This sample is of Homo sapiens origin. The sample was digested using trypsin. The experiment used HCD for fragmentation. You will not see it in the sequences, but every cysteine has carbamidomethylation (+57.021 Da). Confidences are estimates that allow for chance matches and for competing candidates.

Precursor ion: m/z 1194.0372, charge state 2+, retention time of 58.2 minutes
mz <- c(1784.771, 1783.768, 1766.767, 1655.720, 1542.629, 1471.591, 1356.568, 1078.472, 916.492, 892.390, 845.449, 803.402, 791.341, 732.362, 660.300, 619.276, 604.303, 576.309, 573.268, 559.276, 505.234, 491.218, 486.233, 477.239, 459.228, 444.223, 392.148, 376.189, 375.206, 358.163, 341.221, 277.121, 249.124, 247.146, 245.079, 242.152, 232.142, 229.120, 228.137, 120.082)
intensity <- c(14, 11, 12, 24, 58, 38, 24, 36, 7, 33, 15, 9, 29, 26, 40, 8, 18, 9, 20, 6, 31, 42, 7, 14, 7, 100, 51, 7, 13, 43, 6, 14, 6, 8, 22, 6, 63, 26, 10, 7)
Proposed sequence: IDEFVQLADYDWTMSEPDGR
Probability: 0.99
Modified residues: none | Chemical formula: C105H151N25O37S | Precursor mass error: +7.3 ppm | Explained intensity: 95% | Protein: Exocyst complex component 6 (EXOC6, Q8TAG9) | Protein positions: 609-628 | Residues whose order the peaks leave open: I1-D2, Y10-D11, P17-D18, G19-R20
Peak assignments: [(120.082, "F immonium"), (228.137, "int VQ"), (229.120, "b2"), (232.142, "y2"), (242.152, "int QL"), (245.079, "int DE"), (247.146, "int FV"), (249.124, "int EF-CO"), (277.121, "int EF"), (341.221, "int VQL"), (358.163, "b3"), (375.206, "int FVQ"), (376.189, "int EFV"), (392.148, "int DEF"), (444.223, "y4"), (477.239, "a4"), (491.218, "int DEFV"), (505.234, "b4"), (573.268, "y5"), (576.309, "a5"), (604.303, "b5"), (660.300, "y6"), (732.362, "b6"), (791.341, "y7"), (845.449, "b7"), (892.390, "y8"), (916.492, "b8"), (1078.472, "y9"), (1356.568, "y11"), (1471.591, "y12"), (1542.629, "y13"), (1655.720, "y14"), (1783.768, "y15"), (1784.771, "y15 13C")]